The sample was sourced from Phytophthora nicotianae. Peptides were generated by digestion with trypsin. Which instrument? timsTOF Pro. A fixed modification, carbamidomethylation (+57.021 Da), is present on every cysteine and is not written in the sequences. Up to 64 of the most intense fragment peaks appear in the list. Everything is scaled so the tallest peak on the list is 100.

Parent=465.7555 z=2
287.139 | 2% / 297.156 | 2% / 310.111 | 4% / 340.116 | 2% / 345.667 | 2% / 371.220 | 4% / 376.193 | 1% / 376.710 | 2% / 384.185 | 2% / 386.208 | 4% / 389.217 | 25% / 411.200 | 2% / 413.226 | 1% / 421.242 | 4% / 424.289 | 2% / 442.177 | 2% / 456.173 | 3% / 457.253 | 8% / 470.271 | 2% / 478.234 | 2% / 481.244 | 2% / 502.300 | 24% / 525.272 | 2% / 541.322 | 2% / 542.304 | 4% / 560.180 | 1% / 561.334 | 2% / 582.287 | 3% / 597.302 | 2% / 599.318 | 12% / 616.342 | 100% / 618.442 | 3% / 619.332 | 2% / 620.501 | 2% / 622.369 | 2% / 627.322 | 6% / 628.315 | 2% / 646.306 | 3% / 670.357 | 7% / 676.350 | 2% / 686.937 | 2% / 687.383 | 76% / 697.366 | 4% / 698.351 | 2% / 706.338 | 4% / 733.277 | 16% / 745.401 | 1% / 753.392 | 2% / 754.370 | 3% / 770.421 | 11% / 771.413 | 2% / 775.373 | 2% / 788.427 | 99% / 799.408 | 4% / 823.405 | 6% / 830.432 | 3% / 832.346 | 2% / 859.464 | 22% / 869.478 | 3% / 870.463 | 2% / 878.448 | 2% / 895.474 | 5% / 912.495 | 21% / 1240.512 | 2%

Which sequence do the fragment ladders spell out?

In neutral form, the 2+ precursor at m/z 465.7555 has a mass of 929.496 Da.

Beginning at water plus a proton (19.018), read the y ions from the C-terminus:
y? 389.217: +370.199 = unidentified residues
y? 502.300: +113.083 = L/I
y? 616.342: +114.042 = N
y? 687.383: +71.041 = A
y? 788.427: +101.044 = T
y? 859.464: +71.037 = A
What is left from the last y ion to MH+: 71.04 = A

These singly charged ions give only part of the sequence: AATANL{370.199}. Mass does not tell L from I, so L stands for either.

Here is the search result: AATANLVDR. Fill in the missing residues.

370.199 = VDR (calculated 370.196)
Calculated mass 929.493 Da; observed 929.496 Da.

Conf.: 0.99
Labelled peaks: y3 = 389.217, y4 = 502.300, y5 = 616.342, y6 = 687.383, y7 = 788.427, y8 = 859.464, b6 = 542.304, y5-17 = 599.318, y6-17 = 670.357, y7-18 = 770.421, y7-17 = 771.413, y7-17^2+ = 386.208, b4-18 = 297.156, b5-18 = 411.200, b6-17 = 525.272